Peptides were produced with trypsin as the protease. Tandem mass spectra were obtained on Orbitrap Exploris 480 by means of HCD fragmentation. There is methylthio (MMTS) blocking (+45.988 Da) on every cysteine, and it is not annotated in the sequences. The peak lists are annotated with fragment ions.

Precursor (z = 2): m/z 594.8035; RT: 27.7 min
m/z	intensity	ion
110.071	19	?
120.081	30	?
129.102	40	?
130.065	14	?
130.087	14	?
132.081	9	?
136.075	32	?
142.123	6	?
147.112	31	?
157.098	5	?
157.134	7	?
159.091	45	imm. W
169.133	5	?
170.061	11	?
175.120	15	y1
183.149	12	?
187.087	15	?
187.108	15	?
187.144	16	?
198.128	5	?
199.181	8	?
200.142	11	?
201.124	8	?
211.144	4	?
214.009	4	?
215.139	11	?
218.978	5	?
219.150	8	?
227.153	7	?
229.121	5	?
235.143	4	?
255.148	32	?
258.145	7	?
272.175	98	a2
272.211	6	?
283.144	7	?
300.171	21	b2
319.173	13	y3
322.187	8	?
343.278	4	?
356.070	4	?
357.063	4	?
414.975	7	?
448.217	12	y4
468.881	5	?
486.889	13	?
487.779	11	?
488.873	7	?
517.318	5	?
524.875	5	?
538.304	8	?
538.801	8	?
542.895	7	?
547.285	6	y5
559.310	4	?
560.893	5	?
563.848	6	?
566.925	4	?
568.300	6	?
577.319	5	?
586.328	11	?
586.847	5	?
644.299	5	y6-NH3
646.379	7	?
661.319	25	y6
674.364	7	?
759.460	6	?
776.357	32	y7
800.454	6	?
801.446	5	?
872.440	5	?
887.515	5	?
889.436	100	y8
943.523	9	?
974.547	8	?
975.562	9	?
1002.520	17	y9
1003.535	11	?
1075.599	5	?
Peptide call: WILDNVEGSR (confidence 0.99)
PTMs: none
Calculated monoisotopic mass: 1187.5935 Da
Error: -0.9 ppm
Share of listed intensity explained: 38%
Residues whose order the peaks leave open: G8-S9